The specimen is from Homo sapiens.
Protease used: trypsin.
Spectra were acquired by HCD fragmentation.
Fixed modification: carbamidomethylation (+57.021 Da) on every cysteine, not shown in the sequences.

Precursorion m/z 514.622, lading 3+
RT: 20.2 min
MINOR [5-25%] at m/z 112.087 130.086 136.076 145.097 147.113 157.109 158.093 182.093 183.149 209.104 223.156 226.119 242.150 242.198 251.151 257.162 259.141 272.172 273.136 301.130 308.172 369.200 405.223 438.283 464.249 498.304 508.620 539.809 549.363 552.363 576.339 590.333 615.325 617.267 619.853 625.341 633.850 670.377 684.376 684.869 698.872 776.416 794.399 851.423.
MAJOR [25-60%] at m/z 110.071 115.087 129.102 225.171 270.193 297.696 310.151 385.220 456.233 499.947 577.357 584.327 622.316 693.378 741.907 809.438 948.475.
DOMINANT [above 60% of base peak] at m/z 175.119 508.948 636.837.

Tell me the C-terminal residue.
R, that is, arginine.

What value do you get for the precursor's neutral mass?
With 1.00728 as the proton mass, (m/z − 1.00728) × 3 = 1540.844 Da.

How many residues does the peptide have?
15 residues.

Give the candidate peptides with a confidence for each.
1) RLPARPGTAGTTSTR (99%)

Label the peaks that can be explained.
112.087 → immonium R-17
157.109 → y1-18
158.093 → y1-17
175.119 → y1
242.198 → a2
259.141 → y2-17
270.193 → b2
297.696 → b5^2
438.283 → b4
464.249 → y4
508.620 → prec-18^3
508.948 → prec-17^3
539.809 → b11^2
577.357 → b5-17
590.333 → b12^2
622.316 → y6
625.341 → b13-17^2
633.850 → b13^2
636.837 → y13^2
684.376 → b14^2
684.869 → y14-17^2
693.378 → y14^2
794.399 → y8
851.423 → y9
948.475 → y10

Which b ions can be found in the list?
b2, b4, b5, b11, b12, b13 and b14.

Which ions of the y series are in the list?
y1, y4, y6, y8, y9, y10, y13 and y14.